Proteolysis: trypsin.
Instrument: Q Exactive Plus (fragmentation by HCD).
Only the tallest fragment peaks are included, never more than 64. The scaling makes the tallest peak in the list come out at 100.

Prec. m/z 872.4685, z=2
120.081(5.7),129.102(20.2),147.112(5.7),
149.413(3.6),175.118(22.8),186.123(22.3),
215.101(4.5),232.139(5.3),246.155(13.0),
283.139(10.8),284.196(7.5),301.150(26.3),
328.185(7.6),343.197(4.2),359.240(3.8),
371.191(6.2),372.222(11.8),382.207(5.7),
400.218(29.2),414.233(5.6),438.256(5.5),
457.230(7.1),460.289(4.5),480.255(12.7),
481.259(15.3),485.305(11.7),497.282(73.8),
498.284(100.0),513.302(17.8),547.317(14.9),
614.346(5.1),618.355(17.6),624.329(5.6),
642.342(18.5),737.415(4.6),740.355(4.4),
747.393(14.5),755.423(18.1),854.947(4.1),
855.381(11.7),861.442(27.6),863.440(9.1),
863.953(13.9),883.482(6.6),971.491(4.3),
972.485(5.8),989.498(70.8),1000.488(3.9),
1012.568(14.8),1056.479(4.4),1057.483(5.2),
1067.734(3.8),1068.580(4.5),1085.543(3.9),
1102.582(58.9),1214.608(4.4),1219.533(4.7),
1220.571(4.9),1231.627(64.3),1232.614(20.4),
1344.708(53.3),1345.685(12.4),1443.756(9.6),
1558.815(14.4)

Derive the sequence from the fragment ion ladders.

The precursor m/z of 872.4685 at charge 2+ translates to a neutral mass of 1742.922 Da.

For the y series, read from the C-terminus and start from water plus a proton (19.018):
y1 175.118: +156.100 = R
y2 246.155: +71.037 = A
y3 359.240: +113.085 = L/I
y4 460.289: +101.049 = T
y5 547.317: +87.028 = S
y6 618.355: +71.038 = A
y7 747.393: +129.038 = E
y8 861.442: +114.049 = N
y9 989.498: +128.056 = Q
y10 1102.582: +113.084 = L/I
y11 1231.627: +129.045 = E
y12 1344.708: +113.081 = L/I
y14 1558.815: +214.107 = tentatively D + V, order unknown
What is left from the last y ion to MH+: 185.11 = tentatively G + K, order unknown

b series, N-terminal end first, starting from the mass of a proton (1.007):
b2 186.123: +185.116 = tentatively G + K, order unknown
b3 301.150: +115.027 = D
b4 400.218: +99.068 = V
b5 513.302: +113.084 = L/I
b6 642.342: +129.040 = E
b7 755.423: +113.081 = L/I
b8 883.482: +128.059 = Q

That gives <gap 185.116>DVLELQNEASTLAR; these steps do not settle the rest. Leu and Ile weigh the same, so both are written L.

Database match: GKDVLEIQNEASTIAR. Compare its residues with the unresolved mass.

GK weighs 185.116, for the gap of 185.116.
Peptide mass: 1742.916 Da (calculated).

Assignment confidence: 99%
Identified fragments: y1 175.12, y2 246.16, y3 359.24, y4 460.29, y5 547.32, y6 618.36, y7 747.39, y8 861.44, y9 989.50, y10 1102.58, y11 1231.63, y12 1344.71, y14 1558.82, b2 186.12, b3 301.15, b4 400.22, b5 513.30, b6 642.34, b7 755.42, b8 883.48, y9-H2O 971.49, y10-NH3 1085.54, y11-NH3 1214.61, b3-H2O 283.14, b4-H2O 382.21, b6-H2O 624.33, b7-H2O 737.42, a4 372.22, a5 485.31, a6 614.35, precursor-NH3(2+) 863.95, internal DV 215.10, internal DVL 328.19, internal KDV 343.20, internal EIQ 371.19, internal DVLE 457.23